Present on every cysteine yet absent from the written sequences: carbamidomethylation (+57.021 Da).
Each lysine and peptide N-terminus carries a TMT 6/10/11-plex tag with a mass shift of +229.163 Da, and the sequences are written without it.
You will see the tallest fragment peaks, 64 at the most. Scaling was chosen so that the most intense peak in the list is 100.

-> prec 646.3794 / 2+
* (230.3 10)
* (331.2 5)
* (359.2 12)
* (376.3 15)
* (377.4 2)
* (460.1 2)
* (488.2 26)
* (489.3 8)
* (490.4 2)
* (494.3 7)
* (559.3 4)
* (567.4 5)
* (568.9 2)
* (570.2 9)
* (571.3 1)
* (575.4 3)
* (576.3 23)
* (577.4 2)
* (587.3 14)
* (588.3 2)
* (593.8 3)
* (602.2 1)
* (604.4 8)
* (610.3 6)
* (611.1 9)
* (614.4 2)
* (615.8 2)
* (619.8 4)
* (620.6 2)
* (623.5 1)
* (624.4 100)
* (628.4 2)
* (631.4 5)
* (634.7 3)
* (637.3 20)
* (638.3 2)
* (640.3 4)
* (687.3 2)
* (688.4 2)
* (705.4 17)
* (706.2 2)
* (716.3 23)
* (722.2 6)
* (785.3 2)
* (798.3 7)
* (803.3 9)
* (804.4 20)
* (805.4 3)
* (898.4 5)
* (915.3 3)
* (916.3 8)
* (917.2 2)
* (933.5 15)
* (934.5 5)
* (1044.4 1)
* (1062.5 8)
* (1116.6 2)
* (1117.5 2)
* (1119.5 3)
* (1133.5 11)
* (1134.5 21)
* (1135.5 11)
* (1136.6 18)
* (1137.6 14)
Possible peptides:
  EEVESLK, 0.99
Formula: C51[13C]8H100N10[15N]2O19
Explained intensity: 46%
Bonds covered: 6 of 6
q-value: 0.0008
Order taken from the database: none
Marked peaks: b2 488.2; b4 716.3; y3 576.3; y5 804.4; precursor-H2O(2+) 637.3; y4 705.4; y6 933.5; y1 376.3; b3 587.3; b1 or y1-NH3 359.2; b3-NH3 570.2; b5 803.3; b6 916.3; y2 489.3; b6-H2O 898.4; a1 331.2; y6 M+1 934.5; y5 M+1 805.4; a2 460.1; y4-H2O 687.3; y2 M+1 490.4; y1 M+1 377.4; y3 M+1 577.4; b6 M+1 917.2; y4 M+1 706.2; b3 M+1 588.3; b3-NH3 M+1 571.3

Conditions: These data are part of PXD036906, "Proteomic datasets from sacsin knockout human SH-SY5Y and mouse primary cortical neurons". In terms of species, the sample is from Mus musculus. Cleavage enzyme: trypsin. Spectra were acquired by CID fragmentation. Low-resolution MS/MS; allow 0.5 m/z on fragment masses.